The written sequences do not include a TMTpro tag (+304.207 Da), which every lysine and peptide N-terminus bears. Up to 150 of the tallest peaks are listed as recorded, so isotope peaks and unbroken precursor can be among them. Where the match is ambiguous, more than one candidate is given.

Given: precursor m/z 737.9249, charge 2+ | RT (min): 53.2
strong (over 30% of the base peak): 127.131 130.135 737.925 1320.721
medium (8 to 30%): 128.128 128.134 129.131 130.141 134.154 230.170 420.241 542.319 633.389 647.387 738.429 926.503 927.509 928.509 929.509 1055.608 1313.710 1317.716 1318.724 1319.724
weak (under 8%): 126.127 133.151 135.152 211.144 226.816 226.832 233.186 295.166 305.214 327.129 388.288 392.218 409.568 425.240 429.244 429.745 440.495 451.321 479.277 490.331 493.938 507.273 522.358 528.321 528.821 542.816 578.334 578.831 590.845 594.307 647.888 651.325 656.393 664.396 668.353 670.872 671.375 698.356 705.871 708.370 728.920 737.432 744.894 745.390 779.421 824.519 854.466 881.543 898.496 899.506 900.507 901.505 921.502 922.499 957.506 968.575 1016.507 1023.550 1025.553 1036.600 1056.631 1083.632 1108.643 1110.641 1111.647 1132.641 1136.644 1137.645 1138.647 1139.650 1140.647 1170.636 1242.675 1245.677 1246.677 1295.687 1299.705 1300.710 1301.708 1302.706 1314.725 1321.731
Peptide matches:
1) DSSGKPLY (confidence 0.99)
Modifications: only the fixed ones
Calculated mass: 1473.8324 Da
Explained intensity: 59%
Bonds covered: 7 of 7
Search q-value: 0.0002
Identified fragments: 126.127 (tag reporter), 127.131 (tag reporter), 128.128 (tag reporter), 128.134 (tag reporter), 129.131 (tag reporter), 130.135 (tag reporter), 130.141 (tag reporter), 133.151 (tag reporter), 134.154 (tag reporter), 135.152 (tag reporter), 295.166 (y2), 305.214 (cleaved tag), 392.218 (y3), 420.241 (b1), 479.277 (a2), 507.273 (b2), 542.319 (b5^2), 542.816 (b5^2 13C), 590.845 (b6^2), 594.307 (b3), 647.387 (b7^2), 647.888 (b7^2 13C), 651.325 (b4), 664.396 (int(SSGK)), 728.920 (parent-H2O^2), 737.925 (parent^2), 738.429 (parent^2 13C), 824.519 (y4), 881.543 (y5), 968.575 (y6), 1055.608 (y7), 1083.632 (b5)

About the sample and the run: Cleaved with trypsin. Data acquired on Orbitrap Fusion Lumos.